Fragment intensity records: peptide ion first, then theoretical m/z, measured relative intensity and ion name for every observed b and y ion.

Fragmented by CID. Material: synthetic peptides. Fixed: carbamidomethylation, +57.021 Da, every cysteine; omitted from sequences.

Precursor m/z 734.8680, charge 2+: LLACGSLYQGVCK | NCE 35
227.175 149 b2
298.213 133 b3
307.143 448 y2
406.212 67 y3
434.223 1 y7²⁺
458.243 128 b4
463.233 687 y4
506.250 7 y9²⁺
515.265 51 b5
586.265 421 y10²⁺
591.292 453 y5
602.297 112 b6
621.784 795 y11²⁺
678.326 176 y12²⁺
715.381 291 b7
754.355 999 y6
867.439 400 y7
878.444 210 b8
954.471 334 y8
1006.503 334 b9
1011.493 987 y9
1063.524 55 b10
1162.593 321 b11
1171.523 542 y10
1242.561 598 y11
1322.623 119 b12
1355.645 6 y12

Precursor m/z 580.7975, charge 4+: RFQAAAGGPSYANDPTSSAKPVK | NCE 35
172.121 1 y3²⁺
210.471 1 y6³⁺
216.621 4 b3²⁺
236.168 1 y4²⁺
252.140 11 b4²⁺
273.164 1 y8³⁺
287.658 52 b5²⁺
304.177 5 b2
323.177 78 b6²⁺
343.234 33 y3
343.857 8 y10³⁺
351.688 122 b7²⁺
380.198 147 b8²⁺
405.551 1 y12³⁺
409.243 2 y8²⁺
432.235 17 b3
457.769 52 y9²⁺
459.905 17 y13³⁺
471.329 3 y4
472.241 67 b10²⁺
488.916 6 y14³⁺
503.272 79 b4
515.282 110 y10²⁺
521.267 999 y15³⁺
540.274 228 y16³⁺
542.366 6 y5
553.773 149 b11²⁺
559.281 237 y17³⁺
572.304 142 y11²⁺
574.310 139 b5
589.291 9 b12²⁺
607.822 278 y12²⁺
629.398 2 y6
630.318 14 y20³⁺
645.347 97 b6
646.313 53 b13²⁺
659.985 2 b20³⁺
689.354 208 y13²⁺
692.336 3 b21³⁺
702.368 100 b7
716.430 6 y7
722.027 1 y22³⁺
725.359 5 b22³⁺
732.870 75 y14²⁺
752.352 1 b15²⁺
759.390 293 b8
781.396 486 y15²⁺
809.907 87 y16²⁺
817.478 1 y8
838.418 194 y17²⁺
846.392 1 b17²⁺
856.442 1 b9
873.936 118 y18²⁺
909.455 6 y19²⁺
914.531 4 y9
925.427 2 b19²⁺
943.474 3 b10
1029.557 1 y10
1214.638 1 y12

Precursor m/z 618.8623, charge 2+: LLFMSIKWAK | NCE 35
218.150 19 y2
227.175 117 b2
323.208 6 y5²⁺
366.724 14 y6²⁺
374.244 113 b3
404.229 135 y3
417.251 29 b7²⁺
432.244 40 y7²⁺
505.284 49 b4
505.778 999 y8²⁺
510.291 21 b8²⁺
532.324 102 y4
545.810 36 b9²⁺
562.320 248 y9²⁺
592.316 68 b5
645.408 86 y5
705.400 39 b6
732.440 330 y6
833.495 31 b7
863.481 275 y7
1010.549 476 y8
1019.575 37 b8
1090.612 96 b9
1123.633 11 y9

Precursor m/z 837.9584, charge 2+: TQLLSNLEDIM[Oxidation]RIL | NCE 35
230.114 1 b2
245.186 7 y2
343.198 177 b3
401.287 151 y3
456.282 104 b4
543.314 46 b5
548.323 241 y4
610.321 7 y10²⁺
657.357 96 b6
661.407 181 y5
666.863 10 y11²⁺
715.869 999 b12²⁺
723.405 102 y12²⁺
770.441 136 b7
772.411 607 b13²⁺
776.433 350 y6
787.435 12 y13²⁺
899.483 104 b8
905.476 398 y7
1014.510 110 b9
1018.560 154 y8
1127.594 126 b10
1132.603 220 y9
1219.635 489 y10
1274.630 107 b11
1332.719 193 y11
1430.731 40 b12
1445.803 156 y12
1543.815 2 b13

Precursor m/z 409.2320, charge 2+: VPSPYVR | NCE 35
175.119 14 y1
197.128 91 b2
267.655 48 y4²⁺
274.187 15 y2
284.160 49 b3
311.171 123 y5²⁺
359.698 999 y6²⁺
437.251 30 y3
534.303 193 y4
544.277 3 b5
621.336 258 y5
643.345 7 b6
718.388 81 y6

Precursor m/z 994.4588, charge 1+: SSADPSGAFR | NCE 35
322.187 2 y2
361.135 1 b4
393.224 1 y3
450.246 6 y4
458.188 1 b5
537.278 4 y5
545.220 1 b6
602.242 2 b7
634.331 999 y6
673.279 7 b8
749.358 3 y7
820.347 8 b9
820.395 8 y8
907.427 2 y9

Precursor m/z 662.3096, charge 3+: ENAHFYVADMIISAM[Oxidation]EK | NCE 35
212.099 15 y3²⁺
244.093 44 b2
247.618 17 y4²⁺
276.155 22 y2
291.134 9 y5²⁺
300.132 26 b5²⁺
315.130 43 b3
347.676 66 y6²⁺
404.218 26 y7²⁺
423.191 143 y3
431.198 43 b7²⁺
452.189 41 b4
494.228 308 y4
524.230 131 b9²⁺
527.251 88 y9²⁺
562.770 152 y10²⁺
581.260 730 y5
589.750 540 b10²⁺
599.257 97 b5
646.292 999 b11²⁺
693.836 201 y12²⁺
694.344 791 y6
702.834 268 b12²⁺
746.350 298 b13²⁺
762.321 68 b6
767.370 50 y13²⁺
781.869 85 b14²⁺
807.428 208 y7
835.899 258 y14²⁺
855.387 180 b15²⁺
861.389 228 b7
871.418 151 y15²⁺
919.908 103 b16²⁺
928.440 110 y16²⁺
932.426 39 b8
938.469 37 y8
1047.453 81 b9
1053.495 22 y9
1124.533 20 y10
1178.494 170 b10
1223.601 1 y11
1291.578 28 b11
1386.664 7 y12
1491.694 2 b13